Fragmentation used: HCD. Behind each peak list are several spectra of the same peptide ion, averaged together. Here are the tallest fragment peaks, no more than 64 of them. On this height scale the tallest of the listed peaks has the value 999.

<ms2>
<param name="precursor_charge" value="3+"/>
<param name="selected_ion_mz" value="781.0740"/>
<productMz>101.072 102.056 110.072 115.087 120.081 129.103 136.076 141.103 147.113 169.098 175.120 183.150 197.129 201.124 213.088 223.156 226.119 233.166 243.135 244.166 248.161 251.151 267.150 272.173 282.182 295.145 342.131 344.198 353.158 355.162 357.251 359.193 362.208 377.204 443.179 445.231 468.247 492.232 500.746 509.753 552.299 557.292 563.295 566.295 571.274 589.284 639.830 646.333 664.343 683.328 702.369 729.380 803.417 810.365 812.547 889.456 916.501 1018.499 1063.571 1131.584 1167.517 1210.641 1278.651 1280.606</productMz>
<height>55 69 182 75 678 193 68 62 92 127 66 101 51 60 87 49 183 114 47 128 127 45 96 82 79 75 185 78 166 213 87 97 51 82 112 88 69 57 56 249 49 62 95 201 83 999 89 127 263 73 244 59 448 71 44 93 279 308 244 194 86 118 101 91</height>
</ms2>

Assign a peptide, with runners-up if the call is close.
TNHPITPQELFFLTLPDETK
Certainty: confident

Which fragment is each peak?
101.072 = imm(Q) | 102.056 = imm(E) | 110.072 = imm(H) | 120.081 = imm(F) | 129.103 = y1-H2O | 147.113 = y1 | 213.088 = internal-PD | 226.119 = internal-PQ | 243.135 = internal-EL | 248.161 = y2 | 295.145 = y5^2 | 342.131 = internal-PDE | 344.198 = internal-FLT-H2O | 353.158 = b3 | 355.162 = internal-PQE | 359.193 = y3-H2O | 362.208 = internal-FLT | 377.204 = y3 | 443.179 = internal-PDET | 445.231 = b8^2 | 468.247 = internal-PQEL | 492.232 = y4 | 500.746 = b9-H2O^2 | 509.753 = b9^2 | 557.292 = b10-H2O^2 | 563.295 = b5 | 566.295 = b10^2 | 571.274 = y5-H2O | 589.284 = y5 | 639.830 = b11^2 | 646.333 = b6-H2O | 664.343 = b6 | 702.369 = y6 | 803.417 = y7 | 889.456 = b8 | 916.501 = y8 | 1018.499 = b9 | 1063.571 = y9 | 1131.584 = b10 | 1210.641 = y10 | 1278.651 = b11

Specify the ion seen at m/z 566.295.
mz=566.295; ion=b10^2; description=the first 10 residues (TNHPITPQEL), charge 2+

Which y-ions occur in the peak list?
y1, y2, y3, y4, y5, y6, y7, y8, y9 and y10.

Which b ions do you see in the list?
b3, b5, b6, b8, b9, b10 and b11.

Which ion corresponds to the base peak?
The ion observed at m/z 589.284 is y5. It represents the last 5 residues (PDETK), charge 1+.